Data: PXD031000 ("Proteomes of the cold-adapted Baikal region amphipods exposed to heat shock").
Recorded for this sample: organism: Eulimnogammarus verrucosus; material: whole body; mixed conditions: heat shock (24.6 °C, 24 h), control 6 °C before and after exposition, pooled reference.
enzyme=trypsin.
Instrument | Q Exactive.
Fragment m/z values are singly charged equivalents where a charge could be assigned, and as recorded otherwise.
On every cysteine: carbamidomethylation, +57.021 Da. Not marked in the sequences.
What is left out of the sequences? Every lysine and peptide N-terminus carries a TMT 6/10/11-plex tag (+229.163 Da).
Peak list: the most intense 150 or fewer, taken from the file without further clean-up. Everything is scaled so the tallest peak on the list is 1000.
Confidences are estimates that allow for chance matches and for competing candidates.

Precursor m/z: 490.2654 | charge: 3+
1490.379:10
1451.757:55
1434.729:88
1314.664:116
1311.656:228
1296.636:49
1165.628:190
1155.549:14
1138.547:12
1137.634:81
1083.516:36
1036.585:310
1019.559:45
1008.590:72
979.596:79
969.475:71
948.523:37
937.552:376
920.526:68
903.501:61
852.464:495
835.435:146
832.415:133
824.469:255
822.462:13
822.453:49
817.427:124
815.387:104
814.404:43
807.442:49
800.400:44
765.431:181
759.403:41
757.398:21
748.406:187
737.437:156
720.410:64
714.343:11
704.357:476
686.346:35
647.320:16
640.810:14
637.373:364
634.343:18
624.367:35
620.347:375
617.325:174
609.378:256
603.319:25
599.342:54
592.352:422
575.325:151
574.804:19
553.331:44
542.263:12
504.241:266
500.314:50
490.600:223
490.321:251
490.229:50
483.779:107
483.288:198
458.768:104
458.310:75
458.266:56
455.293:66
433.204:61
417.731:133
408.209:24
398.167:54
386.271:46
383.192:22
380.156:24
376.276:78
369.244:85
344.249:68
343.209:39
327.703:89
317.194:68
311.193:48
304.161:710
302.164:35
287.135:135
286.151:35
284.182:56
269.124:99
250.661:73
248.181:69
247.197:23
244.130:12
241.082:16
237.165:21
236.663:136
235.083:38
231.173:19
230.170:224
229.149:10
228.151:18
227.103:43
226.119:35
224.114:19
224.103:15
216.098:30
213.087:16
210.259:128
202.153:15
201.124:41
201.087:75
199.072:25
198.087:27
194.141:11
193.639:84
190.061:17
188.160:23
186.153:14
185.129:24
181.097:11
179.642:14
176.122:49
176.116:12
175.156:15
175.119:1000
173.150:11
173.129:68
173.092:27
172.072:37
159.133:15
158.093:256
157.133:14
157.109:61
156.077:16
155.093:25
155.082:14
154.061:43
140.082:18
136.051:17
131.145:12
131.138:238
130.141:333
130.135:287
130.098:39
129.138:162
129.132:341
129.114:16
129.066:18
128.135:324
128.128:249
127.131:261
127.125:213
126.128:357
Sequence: RNHQSIAEER (confidence 0.99)
Modified residues: only the fixed ones | Molecular formula: C57[13C]4H102N21[15N]O20 | Precursor error: -0.1 ppm | Explained intensity: 68% | Bonds covered: 9 of 9 | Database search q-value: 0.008 | Observed mass: 1467.774 Da
Labelled peaks: y1 at 175.119 | y2 at 304.161 | y3 at 433.204 | y4 at 504.241 | y5 at 617.325 | y6 at 704.357 | y7 at 832.415 | y8 at 969.475 | y9 at 1083.516 | y9++ at 542.263 | b1 at 386.271 | b1++ at 193.639 | b2 at 500.314 | b2++ at 250.661 | b3 at 637.373 | b4 at 765.431 | b5 at 852.464 | b7 at 1036.585 | b8 at 1165.628 | y1-H2O at 157.109 | y1-NH3 at 158.093 | y2-H2O at 286.151 | y2-NH3 at 287.135 | y6-H2O at 686.346 | y7-H2O at 814.404 | y7-NH3 at 815.387 | b2-NH3 at 483.288 | b3-NH3 at 620.347 | b4-NH3 at 748.406 | b5-NH3 at 835.435 | b5-H2O++ at 417.731 | b6-NH3 at 948.523 | b7-NH3 at 1019.559 | b8-NH3++ at 574.804 | a3 at 609.378 | a4 at 737.437 | a5 at 824.469 | a7 at 1008.590 | a8 at 1137.634 | internal IA-CO at 157.133 | internal AE-CO at 173.092 | internal SI-CO at 173.129 | internal IA at 185.129 | internal QS-H2O at 198.087 | internal AE at 201.087 | internal SI at 201.124 | internal QS at 216.098 | Imm-R at 129.114 | cleaved tag at 230.170 | reporter ion at 126.128 | reporter ion at 127.125 | reporter ion at 127.131 | reporter ion at 128.128 | reporter ion at 128.135 | reporter ion at 129.132 | reporter ion at 129.138 | reporter ion at 130.135 | reporter ion at 130.141 | reporter ion at 131.138 | reporter ion at 131.145 | y1 isotope at 176.122 | b1++ isotope at 194.141 | cleaved tag isotope at 231.173